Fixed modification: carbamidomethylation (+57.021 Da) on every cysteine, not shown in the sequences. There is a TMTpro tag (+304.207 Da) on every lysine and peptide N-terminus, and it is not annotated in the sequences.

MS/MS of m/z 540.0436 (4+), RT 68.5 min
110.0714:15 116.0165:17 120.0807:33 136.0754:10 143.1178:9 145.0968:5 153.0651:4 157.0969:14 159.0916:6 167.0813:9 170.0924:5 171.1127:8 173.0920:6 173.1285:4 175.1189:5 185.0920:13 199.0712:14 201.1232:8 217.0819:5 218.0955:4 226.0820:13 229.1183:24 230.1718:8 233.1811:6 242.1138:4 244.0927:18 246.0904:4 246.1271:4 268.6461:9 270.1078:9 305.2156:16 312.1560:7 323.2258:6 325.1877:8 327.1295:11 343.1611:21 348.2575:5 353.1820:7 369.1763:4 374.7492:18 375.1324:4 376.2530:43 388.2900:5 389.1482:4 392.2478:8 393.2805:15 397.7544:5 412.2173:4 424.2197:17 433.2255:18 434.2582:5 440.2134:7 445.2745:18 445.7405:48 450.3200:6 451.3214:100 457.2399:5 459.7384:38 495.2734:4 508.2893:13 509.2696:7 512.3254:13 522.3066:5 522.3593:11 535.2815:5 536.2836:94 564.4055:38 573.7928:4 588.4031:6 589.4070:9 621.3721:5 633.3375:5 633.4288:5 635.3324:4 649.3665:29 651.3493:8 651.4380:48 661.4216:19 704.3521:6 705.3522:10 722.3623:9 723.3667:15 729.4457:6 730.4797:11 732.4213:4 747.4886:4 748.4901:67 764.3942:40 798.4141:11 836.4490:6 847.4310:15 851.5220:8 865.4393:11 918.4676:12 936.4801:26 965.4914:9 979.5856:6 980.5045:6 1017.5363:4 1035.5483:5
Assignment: ACLDTAVENMPSLK
Match probability: 0.99
Also possible: none found
Mods: only the fixed ones
Molecular formula: C80[13C]14H159N19[15N]4O29S2
Mass error: -0.6 ppm
Share of listed intensity explained: 58%
Bond coverage: 11 of 13
Protein match: Fatty acid synthase (FASN, P49327)
Measured neutral mass: 2156.145 Da
Assignments: 451.3214 = y1; 564.4055 = y2; 651.4380 = y3; 748.4901 = y4; 374.7492 = y4^2+; 376.2530 = b1; 536.2836 = b2; 649.3665 = b3; 764.3942 = b4; 865.4393 = b5; 936.4801 = b6; 1035.5483 = b7; 633.4288 = y3-H2O; 730.4797 = y4-H2O; 847.4310 = b5-H2O; 918.4676 = b6-H2O; 1017.5363 = b7-H2O; 348.2575 = a1; 508.2893 = a2; 621.3721 = a3; 143.1178 = AV-CO internal; 145.0968 = TA-CO internal; 157.0969 = PS-CO internal; 167.0813 = PS-H2O internal; 171.1127 = AV internal; 173.0920 = TA internal; 173.1285 = SL-CO internal; 185.0920 = PS internal; 199.0712 = DT-H2O internal; 201.1232 = SL internal; 217.0819 = DT internal; 218.0955 = NM-CO internal; 226.0820 = EN-H2O internal; 229.1183 = LD internal; 244.0927 = EN internal; 246.0904 = NM internal; 343.1611 = VEN internal; 375.1324 = ENM internal; 389.1482 = CLD internal; 305.2156 = intact tag

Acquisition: Taxon: Homo sapiens. The sample: material: cells. Proteins were digested with trypsin. Which fragmentation method? HCD.